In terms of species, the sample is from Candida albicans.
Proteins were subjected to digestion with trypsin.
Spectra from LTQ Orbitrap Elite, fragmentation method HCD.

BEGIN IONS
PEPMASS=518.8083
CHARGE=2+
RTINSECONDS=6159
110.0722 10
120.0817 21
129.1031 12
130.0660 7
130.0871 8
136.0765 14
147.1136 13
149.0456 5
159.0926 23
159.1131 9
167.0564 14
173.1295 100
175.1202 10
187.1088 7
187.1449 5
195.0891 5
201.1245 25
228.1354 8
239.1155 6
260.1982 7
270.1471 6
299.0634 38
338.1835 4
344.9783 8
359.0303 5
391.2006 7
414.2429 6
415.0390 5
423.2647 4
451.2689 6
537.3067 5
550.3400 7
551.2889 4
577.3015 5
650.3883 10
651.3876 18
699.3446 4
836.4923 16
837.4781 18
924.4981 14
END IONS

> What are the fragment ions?
y1-H2O at 129.1031, y1-NH3 at 130.0871, immonium Y at 136.0765, y1 at 147.1136, internal SV-CO at 159.1131, a2 at 173.1295, internal SV at 187.1088, b2 at 201.1245, internal LN at 228.1354, y2 at 260.1982, b3-H2O at 270.1471, internal LNY at 391.2006, y3 at 423.2647, y4 at 537.3067, y5 at 650.3883, y7 at 836.4923

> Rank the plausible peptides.
SLSVLNYIK
Confidence: 0.99

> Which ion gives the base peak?
The ion a2 accounts for m/z 173.1295: the first 2 residues (SL), charge 1+, minus CO.

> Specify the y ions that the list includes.
y1, y2, y3, y4, y5 and y7.